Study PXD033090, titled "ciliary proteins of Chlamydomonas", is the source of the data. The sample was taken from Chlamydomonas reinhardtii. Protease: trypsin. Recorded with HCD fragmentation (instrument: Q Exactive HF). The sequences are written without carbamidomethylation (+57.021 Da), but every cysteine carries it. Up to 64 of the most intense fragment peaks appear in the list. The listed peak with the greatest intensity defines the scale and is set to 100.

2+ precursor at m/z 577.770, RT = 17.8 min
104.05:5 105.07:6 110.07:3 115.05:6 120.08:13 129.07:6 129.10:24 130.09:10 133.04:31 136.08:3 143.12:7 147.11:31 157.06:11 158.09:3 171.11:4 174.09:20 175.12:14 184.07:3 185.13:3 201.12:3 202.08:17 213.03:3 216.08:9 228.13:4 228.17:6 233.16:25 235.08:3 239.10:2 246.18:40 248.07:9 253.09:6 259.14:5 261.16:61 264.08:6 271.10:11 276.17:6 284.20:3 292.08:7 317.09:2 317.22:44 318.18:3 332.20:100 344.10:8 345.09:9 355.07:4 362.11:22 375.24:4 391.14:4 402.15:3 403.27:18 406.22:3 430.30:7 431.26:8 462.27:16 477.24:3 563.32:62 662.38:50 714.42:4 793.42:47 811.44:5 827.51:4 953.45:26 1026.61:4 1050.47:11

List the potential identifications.
NSCMVTSVTR [0.99]

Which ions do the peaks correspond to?
Imm-M at 104.05, Imm-C(cam) at 133.04, y1-NH3 at 158.09, a2 at 174.09, y1 at 175.12, b2-H2O at 184.07, b2 at 202.08, y2-NH3 at 259.14, y2 at 276.17, b3-H2O at 344.10, b3-NH3 at 345.09, b3 at 362.11, y3 at 375.24, internal-CMV at 391.14, y4 at 462.27, y5 at 563.32, y6 at 662.38, y7 at 793.42, y8 at 953.45

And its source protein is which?
Uncharacterized protein (CHLRE_12g485000v5, A8JHR6), residues 452 to 461.

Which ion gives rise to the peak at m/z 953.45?
What appears at m/z 953.45 is y8, namely the last 8 residues (CMVTSVTR), charge 1+.

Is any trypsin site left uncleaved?
No missed sites.

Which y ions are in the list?
y1, y2, y3, y4, y5, y6, y7 and y8.